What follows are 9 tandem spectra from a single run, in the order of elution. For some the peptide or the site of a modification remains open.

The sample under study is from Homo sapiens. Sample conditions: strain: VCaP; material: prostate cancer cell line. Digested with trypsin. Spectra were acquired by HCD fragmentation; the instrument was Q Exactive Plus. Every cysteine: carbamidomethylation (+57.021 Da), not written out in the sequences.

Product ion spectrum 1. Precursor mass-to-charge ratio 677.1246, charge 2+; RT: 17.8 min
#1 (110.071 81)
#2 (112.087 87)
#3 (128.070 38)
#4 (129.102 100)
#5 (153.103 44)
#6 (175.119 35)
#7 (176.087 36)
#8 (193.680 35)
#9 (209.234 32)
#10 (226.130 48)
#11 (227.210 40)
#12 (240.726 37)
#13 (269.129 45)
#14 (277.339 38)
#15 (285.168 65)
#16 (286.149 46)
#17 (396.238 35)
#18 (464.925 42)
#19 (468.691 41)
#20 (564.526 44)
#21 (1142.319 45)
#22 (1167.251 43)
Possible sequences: not identified

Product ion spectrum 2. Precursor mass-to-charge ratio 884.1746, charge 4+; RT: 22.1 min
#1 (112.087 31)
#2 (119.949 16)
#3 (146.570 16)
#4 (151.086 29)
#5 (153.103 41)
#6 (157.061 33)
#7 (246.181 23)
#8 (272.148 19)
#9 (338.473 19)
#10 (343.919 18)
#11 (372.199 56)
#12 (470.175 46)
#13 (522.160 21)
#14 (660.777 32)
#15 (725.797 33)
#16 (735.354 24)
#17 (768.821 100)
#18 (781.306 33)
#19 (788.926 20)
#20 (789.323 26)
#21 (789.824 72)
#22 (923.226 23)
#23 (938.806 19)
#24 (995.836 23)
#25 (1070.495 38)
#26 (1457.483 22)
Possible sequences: not identified

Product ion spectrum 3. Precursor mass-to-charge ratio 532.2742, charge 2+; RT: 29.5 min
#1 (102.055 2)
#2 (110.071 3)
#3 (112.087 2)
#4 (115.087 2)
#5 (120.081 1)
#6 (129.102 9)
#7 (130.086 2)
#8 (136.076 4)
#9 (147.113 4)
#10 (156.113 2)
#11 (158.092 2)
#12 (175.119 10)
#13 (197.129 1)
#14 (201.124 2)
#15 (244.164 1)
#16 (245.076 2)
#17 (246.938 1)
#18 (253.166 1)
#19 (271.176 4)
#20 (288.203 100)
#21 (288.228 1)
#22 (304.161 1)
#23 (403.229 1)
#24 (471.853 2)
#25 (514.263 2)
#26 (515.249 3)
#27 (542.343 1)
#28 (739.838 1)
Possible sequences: {"TLFSPDDLR": "35%"}
Identified fragments: imm R-NH3 at 112.09 | imm F at 120.08 | y1-NH3 at 158.09 | y1 at 175.12 | b2-H2O at 197.13 | y2-NH3 at 271.18 | y2 at 288.20 | y3 at 403.23

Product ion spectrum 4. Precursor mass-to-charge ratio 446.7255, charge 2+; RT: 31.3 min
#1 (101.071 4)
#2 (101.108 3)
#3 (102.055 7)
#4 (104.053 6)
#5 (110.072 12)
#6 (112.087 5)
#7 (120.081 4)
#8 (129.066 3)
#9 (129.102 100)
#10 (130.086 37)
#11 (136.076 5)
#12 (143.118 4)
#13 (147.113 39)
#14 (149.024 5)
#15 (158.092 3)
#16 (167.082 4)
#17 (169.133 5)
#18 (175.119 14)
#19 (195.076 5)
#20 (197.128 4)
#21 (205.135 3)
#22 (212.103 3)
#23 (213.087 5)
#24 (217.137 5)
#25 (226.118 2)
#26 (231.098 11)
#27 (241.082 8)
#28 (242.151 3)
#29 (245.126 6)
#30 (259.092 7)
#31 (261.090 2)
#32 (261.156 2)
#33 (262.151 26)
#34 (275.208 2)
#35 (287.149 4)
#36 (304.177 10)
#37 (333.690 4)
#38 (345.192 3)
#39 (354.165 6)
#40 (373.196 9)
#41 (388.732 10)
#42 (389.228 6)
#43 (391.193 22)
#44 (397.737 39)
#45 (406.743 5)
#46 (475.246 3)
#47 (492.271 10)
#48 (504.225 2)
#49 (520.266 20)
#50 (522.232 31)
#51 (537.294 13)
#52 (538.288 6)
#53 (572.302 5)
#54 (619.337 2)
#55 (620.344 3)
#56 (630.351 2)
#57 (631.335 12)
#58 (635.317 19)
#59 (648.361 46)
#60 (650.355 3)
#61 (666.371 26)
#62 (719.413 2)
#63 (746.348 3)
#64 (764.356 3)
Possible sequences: unidentified

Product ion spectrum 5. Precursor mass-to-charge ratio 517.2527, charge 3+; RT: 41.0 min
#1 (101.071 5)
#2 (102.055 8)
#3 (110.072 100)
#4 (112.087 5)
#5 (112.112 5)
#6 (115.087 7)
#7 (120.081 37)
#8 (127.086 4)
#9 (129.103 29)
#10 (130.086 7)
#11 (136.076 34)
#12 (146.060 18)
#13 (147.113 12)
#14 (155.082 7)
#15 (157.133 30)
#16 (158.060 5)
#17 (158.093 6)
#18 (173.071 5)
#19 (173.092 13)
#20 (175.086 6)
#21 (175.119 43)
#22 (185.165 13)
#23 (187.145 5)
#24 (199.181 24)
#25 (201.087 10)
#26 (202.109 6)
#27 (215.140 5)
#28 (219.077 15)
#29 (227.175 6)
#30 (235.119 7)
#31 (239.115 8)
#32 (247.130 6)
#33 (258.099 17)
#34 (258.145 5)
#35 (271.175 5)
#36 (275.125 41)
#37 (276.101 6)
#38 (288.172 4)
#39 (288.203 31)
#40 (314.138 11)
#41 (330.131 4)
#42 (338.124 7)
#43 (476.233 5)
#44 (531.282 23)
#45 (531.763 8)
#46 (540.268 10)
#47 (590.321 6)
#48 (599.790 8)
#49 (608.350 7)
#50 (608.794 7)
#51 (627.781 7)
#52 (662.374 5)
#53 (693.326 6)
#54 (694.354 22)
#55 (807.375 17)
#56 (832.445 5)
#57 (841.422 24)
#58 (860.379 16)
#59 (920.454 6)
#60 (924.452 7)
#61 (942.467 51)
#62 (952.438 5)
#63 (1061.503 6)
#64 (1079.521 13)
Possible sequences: not identified

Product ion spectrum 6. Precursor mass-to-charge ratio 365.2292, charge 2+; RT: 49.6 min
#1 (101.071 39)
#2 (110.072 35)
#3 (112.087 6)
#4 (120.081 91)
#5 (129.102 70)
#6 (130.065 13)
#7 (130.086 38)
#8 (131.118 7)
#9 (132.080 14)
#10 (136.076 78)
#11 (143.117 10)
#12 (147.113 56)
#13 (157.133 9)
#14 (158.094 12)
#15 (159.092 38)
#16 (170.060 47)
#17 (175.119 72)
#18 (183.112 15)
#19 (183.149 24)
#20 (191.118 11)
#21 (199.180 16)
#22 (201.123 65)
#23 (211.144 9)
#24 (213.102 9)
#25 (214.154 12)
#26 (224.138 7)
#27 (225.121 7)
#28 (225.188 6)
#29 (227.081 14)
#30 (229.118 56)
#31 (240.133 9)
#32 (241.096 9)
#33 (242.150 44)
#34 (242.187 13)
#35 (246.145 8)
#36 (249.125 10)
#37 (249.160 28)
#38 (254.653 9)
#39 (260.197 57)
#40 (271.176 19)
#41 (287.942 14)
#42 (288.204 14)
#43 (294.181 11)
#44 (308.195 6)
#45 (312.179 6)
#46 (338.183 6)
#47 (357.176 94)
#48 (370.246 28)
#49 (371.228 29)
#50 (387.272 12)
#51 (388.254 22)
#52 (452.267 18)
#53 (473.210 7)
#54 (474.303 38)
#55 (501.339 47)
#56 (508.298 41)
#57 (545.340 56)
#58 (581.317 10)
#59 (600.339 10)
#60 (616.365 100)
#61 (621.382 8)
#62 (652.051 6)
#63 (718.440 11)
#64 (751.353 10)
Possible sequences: no peptide assigned

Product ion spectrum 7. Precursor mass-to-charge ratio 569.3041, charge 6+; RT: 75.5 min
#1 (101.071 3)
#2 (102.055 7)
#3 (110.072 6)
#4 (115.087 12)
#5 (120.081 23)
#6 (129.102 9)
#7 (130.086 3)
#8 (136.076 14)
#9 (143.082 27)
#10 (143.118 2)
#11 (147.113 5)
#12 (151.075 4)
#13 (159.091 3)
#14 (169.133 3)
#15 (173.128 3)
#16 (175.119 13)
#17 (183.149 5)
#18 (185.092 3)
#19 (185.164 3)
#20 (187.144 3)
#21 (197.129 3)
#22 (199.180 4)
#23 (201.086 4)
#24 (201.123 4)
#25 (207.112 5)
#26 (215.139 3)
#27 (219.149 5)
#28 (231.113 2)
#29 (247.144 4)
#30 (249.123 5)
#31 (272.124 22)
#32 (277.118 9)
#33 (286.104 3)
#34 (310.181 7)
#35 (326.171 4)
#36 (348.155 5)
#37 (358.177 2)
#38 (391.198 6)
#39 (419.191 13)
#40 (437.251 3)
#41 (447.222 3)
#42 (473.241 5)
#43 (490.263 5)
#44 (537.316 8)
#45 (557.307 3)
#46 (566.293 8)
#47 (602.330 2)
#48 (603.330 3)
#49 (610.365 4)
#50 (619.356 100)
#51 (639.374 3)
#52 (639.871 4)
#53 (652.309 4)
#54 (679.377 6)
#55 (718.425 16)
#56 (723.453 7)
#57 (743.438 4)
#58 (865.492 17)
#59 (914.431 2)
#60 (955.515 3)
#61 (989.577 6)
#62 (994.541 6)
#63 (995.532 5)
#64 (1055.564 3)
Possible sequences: not identified

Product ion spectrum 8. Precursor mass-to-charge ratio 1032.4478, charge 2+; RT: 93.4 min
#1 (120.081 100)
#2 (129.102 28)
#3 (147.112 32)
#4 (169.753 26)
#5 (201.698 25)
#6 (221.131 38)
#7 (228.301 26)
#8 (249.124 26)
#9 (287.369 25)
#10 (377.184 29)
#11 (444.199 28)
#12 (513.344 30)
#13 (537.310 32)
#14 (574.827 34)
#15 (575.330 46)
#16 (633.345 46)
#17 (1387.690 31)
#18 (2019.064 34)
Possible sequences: unassigned

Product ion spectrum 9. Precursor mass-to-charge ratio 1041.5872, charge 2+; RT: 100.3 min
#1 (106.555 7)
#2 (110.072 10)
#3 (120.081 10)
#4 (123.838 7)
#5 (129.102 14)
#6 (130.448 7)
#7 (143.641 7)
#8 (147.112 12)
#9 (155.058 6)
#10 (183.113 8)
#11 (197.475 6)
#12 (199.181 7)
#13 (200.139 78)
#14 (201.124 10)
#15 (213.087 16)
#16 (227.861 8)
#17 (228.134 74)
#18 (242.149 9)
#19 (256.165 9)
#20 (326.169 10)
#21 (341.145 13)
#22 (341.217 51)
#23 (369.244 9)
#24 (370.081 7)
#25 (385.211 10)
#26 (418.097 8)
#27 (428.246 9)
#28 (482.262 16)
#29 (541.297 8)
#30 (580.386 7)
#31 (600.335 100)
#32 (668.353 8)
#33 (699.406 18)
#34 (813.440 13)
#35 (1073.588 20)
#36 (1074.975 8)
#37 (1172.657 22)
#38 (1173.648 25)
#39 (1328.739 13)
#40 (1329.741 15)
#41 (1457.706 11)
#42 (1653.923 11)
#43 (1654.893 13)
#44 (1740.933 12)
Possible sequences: none found